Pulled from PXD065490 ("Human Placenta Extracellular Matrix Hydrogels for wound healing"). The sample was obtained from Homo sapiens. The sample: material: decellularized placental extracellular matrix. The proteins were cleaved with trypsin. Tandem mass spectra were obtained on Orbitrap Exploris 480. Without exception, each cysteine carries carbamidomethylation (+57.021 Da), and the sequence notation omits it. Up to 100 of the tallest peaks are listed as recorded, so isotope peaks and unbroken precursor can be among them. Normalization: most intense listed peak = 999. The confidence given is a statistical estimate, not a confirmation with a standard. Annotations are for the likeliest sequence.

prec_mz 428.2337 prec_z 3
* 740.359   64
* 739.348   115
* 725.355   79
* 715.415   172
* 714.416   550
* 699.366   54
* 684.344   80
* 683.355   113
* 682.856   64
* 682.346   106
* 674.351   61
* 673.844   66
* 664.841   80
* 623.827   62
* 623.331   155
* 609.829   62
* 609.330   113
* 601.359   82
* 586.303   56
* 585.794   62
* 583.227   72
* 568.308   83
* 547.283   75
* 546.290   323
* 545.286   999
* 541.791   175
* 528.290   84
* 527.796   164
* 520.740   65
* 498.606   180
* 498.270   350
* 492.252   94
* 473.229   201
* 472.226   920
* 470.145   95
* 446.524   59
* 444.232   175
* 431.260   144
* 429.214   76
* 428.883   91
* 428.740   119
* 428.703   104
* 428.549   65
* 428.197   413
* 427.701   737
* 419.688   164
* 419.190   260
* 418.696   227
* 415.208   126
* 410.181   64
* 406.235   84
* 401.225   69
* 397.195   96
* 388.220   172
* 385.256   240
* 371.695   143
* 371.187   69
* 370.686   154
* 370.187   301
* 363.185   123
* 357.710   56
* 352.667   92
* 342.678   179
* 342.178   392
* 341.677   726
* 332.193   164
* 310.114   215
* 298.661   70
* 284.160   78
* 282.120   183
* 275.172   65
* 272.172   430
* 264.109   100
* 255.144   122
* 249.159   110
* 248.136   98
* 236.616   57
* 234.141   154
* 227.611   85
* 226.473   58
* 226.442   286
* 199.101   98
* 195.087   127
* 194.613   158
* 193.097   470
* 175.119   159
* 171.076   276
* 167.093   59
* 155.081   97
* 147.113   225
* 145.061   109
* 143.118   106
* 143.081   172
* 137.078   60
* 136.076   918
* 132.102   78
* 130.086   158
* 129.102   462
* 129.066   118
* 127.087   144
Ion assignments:
  147.11 y1
  275.17 y2
  332.19 y3
  431.26 y4
  601.36 y6
  714.42 y7
  357.71 y7^2
  406.24 y8^2
  415.21 b4
  472.23 b5
  236.62 b5^2
  739.35 b8
  129.10 y1-18
  130.09 y1-17
  397.20 b4-18
  199.10 b4-18^2
  227.61 b5-18^2
  444.23 a5
  284.16 internal-P[Oxidation]GI
  568.31 internal-P[Oxidation]GIVGQ
  473.23 b5 isotope
  715.42 y7 isotope
Likeliest peptide: RGNSGPP[Oxidation]GIVGQK
ID confidence: 90%
Other candidates: -
Elemental formula: C53H91N19O18
Monoisotopic mass: 1281.6789 Da
Precursor error: +0.3 ppm
Intensity explained: 23%
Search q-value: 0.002
Species: Homo sapiens
Observed mass: 1281.679 Da